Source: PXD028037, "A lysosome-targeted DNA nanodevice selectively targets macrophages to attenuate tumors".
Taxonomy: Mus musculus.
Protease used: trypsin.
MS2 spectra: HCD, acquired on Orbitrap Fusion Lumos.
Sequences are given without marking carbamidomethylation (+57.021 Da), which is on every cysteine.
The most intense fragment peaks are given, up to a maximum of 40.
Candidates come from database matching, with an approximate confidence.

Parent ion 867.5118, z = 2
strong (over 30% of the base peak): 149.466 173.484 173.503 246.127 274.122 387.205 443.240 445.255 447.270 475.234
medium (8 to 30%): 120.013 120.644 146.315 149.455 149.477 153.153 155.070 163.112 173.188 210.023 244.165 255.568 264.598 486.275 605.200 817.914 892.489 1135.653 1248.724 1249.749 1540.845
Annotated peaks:
mz,ion
244.17,y2 +PK
1135.65,y9
1248.72,y10 +I
274.12,b2 +CI
387.21,b3 +L
486.28,b4 +V
246.13,a2
Candidate peptides:
1. CILVITWIQHLIPK - 90%
Calculated mass: 1733.0062 Da
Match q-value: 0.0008
From protein: Proteasome activator complex subunit 2 (Psme2, P97372)
Residues: 118-131